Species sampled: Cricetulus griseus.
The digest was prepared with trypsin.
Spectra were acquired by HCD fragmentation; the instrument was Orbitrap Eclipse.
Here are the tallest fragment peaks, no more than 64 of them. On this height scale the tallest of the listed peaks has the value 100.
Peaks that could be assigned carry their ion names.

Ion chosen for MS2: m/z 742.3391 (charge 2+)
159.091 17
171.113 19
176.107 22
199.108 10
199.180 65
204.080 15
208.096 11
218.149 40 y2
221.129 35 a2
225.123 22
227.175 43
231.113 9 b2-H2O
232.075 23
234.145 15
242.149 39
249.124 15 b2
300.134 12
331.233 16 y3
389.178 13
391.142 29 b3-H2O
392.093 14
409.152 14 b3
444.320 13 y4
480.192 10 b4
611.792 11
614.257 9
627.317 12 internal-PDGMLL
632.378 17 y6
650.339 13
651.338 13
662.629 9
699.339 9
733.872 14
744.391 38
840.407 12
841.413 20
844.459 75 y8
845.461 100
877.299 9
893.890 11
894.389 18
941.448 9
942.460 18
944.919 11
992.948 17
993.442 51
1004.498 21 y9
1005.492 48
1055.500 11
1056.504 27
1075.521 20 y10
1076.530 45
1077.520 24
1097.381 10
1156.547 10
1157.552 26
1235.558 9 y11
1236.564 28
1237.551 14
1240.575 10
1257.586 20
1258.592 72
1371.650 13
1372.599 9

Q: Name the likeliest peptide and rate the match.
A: FTC[Carbamidomethyl]AC[Carbamidomethyl]PDGMLLAK
Assignment confidence: 99%
Other candidates: none in contention

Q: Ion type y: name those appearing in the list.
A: y2, y3, y4, y6, y8, y9, y10 and y11.

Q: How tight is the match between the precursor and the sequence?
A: With a calculated m/z of 742.3407, the error comes to -2.2 ppm.

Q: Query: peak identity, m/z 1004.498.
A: That peak, m/z 1004.498, is y9: the last 9 residues (CPDGMLLAK), charge 1+.

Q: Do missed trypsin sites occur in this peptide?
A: Count: 0.